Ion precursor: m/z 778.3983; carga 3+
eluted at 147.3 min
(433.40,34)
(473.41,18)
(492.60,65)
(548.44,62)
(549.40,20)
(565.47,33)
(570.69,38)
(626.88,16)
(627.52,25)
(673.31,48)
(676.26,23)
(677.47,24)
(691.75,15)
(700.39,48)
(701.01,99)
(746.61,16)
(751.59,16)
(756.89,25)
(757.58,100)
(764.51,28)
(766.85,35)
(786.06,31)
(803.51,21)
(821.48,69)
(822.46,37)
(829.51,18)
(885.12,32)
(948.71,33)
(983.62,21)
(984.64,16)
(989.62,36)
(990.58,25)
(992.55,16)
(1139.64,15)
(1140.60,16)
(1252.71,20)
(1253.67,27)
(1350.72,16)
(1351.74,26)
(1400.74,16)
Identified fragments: y2 +GK[TMT6plex] = 433.40 | y3 +D = 548.44 | y4 +E = 677.47 | y5 +S = 764.51 | y6 +G = 821.48 | y14²⁺ = 885.12 | b3 +[TMT6plex]-SFT = 565.47 | b7 = 992.55 | b8 +F = 1139.64 | b8²⁺ = 570.69 | b9 +I = 1252.71 | b9²⁺ = 626.88 | b10²⁺ +M[Oxidation] = 700.39 | b11²⁺ +I = 756.89 | y6-H2O = 803.51 | y3 13C = 549.40 | y6 13C = 822.46
Match: [TMT6plex]-SFTPDSQFIM[Oxidation]IGSEDGK[TMT6plex] - 99%
PTMs: a TMT 6/10/11-plex tag on the N-terminus, oxidation on M10 and a TMT 6/10/11-plex tag on K17
Precursor error: +2.9 ppm
Matched intensity: 42%
Backbone bonds with an ion: 10 of 16
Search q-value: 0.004
Protein match: WD repeat-containing protein 82 (WDR82, Q6UXN9)
Taxon: Homo sapiens
Peptide ends: one end was not made by the enzyme

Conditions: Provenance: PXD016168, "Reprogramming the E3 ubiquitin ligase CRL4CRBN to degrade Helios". The sample comes from Homo sapiens. Sample conditions: run type: fraction series; strain: Jurkat; material: cells; health: T-cell acute lymphoblastic leukemia cell line; time: 4 hours; tmt channels: vehicle (DMSO) x3, ALV1 1 µM, ALV2 1 µM; fraction: 22. Proteolytic enzyme: trypsin. Tandem mass spectra were obtained on Orbitrap Fusion Lumos by means of CID fragmentation. Low-resolution MS/MS; allow 0.5 m/z on fragment masses.